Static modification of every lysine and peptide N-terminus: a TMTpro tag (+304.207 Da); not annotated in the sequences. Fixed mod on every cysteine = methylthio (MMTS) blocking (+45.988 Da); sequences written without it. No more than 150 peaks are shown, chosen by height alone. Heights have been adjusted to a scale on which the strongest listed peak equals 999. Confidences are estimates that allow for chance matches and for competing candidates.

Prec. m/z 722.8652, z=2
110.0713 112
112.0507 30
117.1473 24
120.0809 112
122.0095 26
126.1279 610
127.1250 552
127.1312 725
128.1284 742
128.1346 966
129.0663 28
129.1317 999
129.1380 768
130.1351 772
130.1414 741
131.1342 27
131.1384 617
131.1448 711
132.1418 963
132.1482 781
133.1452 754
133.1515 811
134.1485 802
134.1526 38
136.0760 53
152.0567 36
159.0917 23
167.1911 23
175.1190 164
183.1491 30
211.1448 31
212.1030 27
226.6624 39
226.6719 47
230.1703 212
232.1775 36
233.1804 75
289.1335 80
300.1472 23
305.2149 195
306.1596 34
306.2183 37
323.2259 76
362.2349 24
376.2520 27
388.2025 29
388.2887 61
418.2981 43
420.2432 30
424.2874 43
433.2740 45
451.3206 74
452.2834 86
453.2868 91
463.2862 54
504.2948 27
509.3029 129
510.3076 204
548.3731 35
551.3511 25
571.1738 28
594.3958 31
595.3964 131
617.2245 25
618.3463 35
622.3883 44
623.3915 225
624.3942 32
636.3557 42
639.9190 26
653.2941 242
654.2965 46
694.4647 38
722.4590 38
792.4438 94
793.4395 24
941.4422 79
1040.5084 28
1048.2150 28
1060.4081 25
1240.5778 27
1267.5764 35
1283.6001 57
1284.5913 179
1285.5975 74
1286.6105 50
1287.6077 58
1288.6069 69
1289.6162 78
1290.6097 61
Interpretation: GTLTDCVVMR
P(correct): 99%
Calculated monoisotopic mass: 1443.7209 Da | Explained intensity: 80% | Bond coverage: 7 of 9 | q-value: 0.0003 | Specificity: one end was not made by the enzyme | Stretches of unproven order: L3-D5
Identified fragments: 175.1190 -> y1 +R | 306.1596 -> y2 +M | 504.2948 -> y4 +VV | 653.2941 -> y5 +C | 362.2349 -> b1 +G | 463.2862 -> b2 +T | 792.4438 -> b5 +LTD | 941.4422 -> b6 +C | 1040.5084 -> b7 +V | 289.1335 -> y2-17 | 388.2025 -> y3-17 | 548.3731 -> a3 | 305.2149 -> intact tag | 126.1279 -> reporter | 127.1250 -> reporter | 127.1312 -> reporter | 128.1284 -> reporter | 128.1346 -> reporter | 129.1317 -> reporter | 129.1380 -> reporter | 130.1351 -> reporter | 130.1414 -> reporter | 131.1342 -> reporter | 131.1384 -> reporter | 131.1448 -> reporter | 132.1418 -> reporter | 132.1482 -> reporter | 133.1452 -> reporter | 133.1515 -> reporter | 134.1485 -> reporter | 134.1526 -> reporter | 306.2183 -> intact tag 13C | 654.2965 -> y5 13C

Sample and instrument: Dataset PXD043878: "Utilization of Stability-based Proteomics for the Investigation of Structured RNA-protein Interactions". The sample was sourced from Homo sapiens. The protease here was trypsin. Peptides were fragmented with HCD and the spectra were recorded on Orbitrap Exploris 480.